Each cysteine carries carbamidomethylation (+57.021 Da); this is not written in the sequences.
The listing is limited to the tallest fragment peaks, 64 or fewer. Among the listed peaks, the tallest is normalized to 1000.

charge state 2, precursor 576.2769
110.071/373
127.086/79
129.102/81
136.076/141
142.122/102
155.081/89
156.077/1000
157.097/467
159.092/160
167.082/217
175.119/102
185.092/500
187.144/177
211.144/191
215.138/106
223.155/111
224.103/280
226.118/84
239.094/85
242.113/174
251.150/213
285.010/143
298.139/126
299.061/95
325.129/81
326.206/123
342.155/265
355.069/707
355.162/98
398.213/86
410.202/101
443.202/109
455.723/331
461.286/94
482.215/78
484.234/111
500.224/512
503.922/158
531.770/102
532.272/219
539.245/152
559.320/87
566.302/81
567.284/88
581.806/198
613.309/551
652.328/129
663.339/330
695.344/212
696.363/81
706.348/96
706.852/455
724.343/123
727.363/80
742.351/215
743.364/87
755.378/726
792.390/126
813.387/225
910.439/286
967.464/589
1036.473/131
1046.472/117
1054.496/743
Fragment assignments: 156.077: y1, 342.155: y2, 443.202: y3, 500.224: y4, 613.309: y5, 742.351: y6, 813.387: y7, 910.439: y8, 455.723: y8++, 967.464: y9, 484.234: y9++, 1054.496: y10, 185.092: b2, 242.113: b3, 410.202: b5, 539.245: b6, 652.328: b7, 482.215: y4-H2O, 724.343: y6-H2O, 1036.473: y10-H2O, 167.082: b2-H2O, 224.103: b3-H2O, 792.390: b9-H2O, 157.097: a2, 127.086: int. GP-CO, 155.081: int. GP, 226.118: int. GPA, 298.139: int. PAE, 355.162: int. GPAE, 110.071: imm(H), 159.092: imm(W)
Possible peptides:
1) PSGPAELGTWH (99%)
Mass error: -1.3 ppm; Share of listed intensity explained: 59%; Protein match: GAS2-like protein 1 (GAS2L1, Q99501); Residues: 656-666; Taxon: Homo sapiens

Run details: Sample: Homo sapiens. The experiment used HCD for fragmentation.